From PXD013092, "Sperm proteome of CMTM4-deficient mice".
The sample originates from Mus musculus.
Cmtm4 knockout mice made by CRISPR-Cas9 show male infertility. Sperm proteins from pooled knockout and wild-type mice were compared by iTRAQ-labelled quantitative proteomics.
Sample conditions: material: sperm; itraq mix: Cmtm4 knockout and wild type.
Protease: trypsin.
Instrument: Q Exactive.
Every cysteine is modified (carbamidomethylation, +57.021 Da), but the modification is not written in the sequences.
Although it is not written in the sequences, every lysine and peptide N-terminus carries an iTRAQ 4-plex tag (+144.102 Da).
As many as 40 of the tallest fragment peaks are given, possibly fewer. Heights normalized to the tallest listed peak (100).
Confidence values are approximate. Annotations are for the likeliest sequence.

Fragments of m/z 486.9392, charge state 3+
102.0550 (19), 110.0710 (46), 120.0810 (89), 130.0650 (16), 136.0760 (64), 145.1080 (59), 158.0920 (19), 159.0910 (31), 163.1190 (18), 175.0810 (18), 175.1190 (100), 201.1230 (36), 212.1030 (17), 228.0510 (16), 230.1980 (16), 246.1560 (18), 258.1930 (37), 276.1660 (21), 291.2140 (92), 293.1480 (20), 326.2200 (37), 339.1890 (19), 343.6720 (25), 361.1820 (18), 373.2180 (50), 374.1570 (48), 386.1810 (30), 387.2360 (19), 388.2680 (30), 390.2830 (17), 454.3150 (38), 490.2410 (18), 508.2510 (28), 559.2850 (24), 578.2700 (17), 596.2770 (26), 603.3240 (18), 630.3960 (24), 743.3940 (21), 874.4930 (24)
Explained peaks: 175.1190: y1 +R | 490.2410: y3 +WE | 603.3240: y4 +I | 559.2850: b4 | 158.0920: y1-NH3 | 102.0550: imm(E) | 159.0910: imm(W) | 145.1080: tag ion
Top hit: SPETIALIWER
Estimated confidence: confident, 98%
Also possible: none
Modifications: only the fixed ones
Chemical formula: C64[13C]3H107N16[15N]O19
Precursor error: -2.9 ppm
Backbone bonds with an ion: 4 of 10
Organism: Mus musculus
Precursor neutral mass: 1457.796 Da